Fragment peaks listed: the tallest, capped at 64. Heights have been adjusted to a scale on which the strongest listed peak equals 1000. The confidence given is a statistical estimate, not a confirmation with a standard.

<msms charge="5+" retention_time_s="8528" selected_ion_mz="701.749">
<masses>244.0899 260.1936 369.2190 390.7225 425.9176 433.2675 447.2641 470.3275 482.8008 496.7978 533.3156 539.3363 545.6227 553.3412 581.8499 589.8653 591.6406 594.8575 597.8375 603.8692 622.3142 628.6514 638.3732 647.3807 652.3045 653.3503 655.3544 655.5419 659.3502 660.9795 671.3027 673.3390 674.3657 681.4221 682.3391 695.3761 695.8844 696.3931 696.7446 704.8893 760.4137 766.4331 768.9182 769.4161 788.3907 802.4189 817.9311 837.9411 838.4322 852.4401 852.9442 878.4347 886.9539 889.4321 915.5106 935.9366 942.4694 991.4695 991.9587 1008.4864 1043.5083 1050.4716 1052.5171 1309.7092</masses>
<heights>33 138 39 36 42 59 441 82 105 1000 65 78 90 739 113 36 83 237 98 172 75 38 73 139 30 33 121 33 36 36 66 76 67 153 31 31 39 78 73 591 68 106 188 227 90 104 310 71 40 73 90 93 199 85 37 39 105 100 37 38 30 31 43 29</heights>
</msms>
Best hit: RRPTPATLVLTSDQS[Phospho]S[Phospho]PEVDEDRIPNPLLK
Confidence: 80%
Alternative assignments: RRPTPATLVLTS[Phospho]DQSS[Phospho]PEVDEDRIPNPLLK - 10%; RRPTPATLVLT[Phospho]SDQSS[Phospho]PEVDEDRIPNPLLK - 10%
Localization is not certain.
Protein: Protein phosphatase 1 regulatory subunit 1A (Ppp1r1a, P19103) | Position in protein: 32-61 | Protein's organism: Rattus norvegicus | Measured neutral mass: 3503.709 Da
Annotation, taking the likeliest candidate: b9(2+) = 496.7978 | b10(2+) = 553.3412 | b13(2+) = 704.8893 | b8(2+) = 447.2641 | y14(2+) = 817.9311 | b11-H2O(2+) = 594.8575 | b14(2+)+i = 769.4161 | b14(2+) = 768.9182 | b11(2+) = 603.8692 | y6 = 681.4221 | b12(2+) = 647.3807 | y2 = 260.1936 | y11(2+) = 655.3544 | y10(2+) = 597.8375 | y14(3+) = 545.6227 | y15-H3PO4(2+)+i = 852.9442 | y4 = 470.3275 | b12-H2O(2+) = 638.3732 | y15-H3PO4(2+) = 852.4401 | b14-NH3(2+) = 760.4137 | y9(2+) = 533.3156 | y16-H3PO4(2+) = 935.9366 | b13-H2O(2+) = 695.8844 | b7(2+) = 390.7225 | int(DQ) = 244.0899 | y11 = 1309.7092

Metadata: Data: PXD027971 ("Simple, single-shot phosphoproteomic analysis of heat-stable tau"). Organisms in this study: Macaca mulatta and Rattus norvegicus. Proteins were subjected to digestion with trypsin. What were the spectra measured on? Q Exactive.